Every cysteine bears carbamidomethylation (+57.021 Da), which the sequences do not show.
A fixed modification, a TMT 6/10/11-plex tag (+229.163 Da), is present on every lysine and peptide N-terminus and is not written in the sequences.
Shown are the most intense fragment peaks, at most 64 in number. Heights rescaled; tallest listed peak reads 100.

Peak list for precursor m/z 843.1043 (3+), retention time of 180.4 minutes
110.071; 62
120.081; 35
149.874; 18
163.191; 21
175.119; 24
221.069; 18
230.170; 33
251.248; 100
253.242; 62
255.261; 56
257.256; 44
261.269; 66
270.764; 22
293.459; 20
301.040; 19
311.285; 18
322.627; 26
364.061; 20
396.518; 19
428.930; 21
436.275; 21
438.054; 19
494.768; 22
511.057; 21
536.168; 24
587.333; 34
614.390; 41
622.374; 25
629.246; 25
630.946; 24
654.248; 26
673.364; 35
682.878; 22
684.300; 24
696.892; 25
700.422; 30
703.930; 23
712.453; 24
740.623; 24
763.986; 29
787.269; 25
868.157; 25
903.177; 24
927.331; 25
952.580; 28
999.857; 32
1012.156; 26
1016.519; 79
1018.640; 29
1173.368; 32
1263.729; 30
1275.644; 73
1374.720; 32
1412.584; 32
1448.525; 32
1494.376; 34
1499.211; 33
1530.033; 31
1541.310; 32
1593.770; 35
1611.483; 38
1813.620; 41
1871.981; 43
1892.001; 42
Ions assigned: 110.071: H immonium, 120.081: F immonium, 175.119: y1, 230.170: intact tag, 587.333: b3, 700.422: b4, 1016.519: b7, 1275.644: y9, 1374.720: y10
Likeliest peptide: TQQLSNDHVCYFLYQILR
Confidence in the match: fairly high
Mass error: +0.7 ppm | Intensity explained: 19% | Cleavages seen: 6 of 17 | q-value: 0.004 | Species: Mytilus galloprovincialis | Residues whose order the peaks leave open: T1-Q3, S5-D7, C10-L17

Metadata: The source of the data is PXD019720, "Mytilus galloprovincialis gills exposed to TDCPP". organism=Mytilus galloprovincialis. Gill proteins extracted in urea/thiourea/CHAPS, pooled (4 gills), acetone-precipitated, reduced, alkylated, trypsin-digested, TMT6plex-labelled, high-pH reversed-phase fractionated (8 fractions); nanoLC-MS/MS on an LTQ Orbitrap Elite. Conditions of this sample: run type: fraction series; material: gills; mixed conditions: control, solvent control (acetone) and TDCPP 10 µg/L at 7 and 28 days; extract: high pH reversed-phase peptide fraction; fraction: fraction 8. Protease used: trypsin. Acquired on LTQ Orbitrap Elite.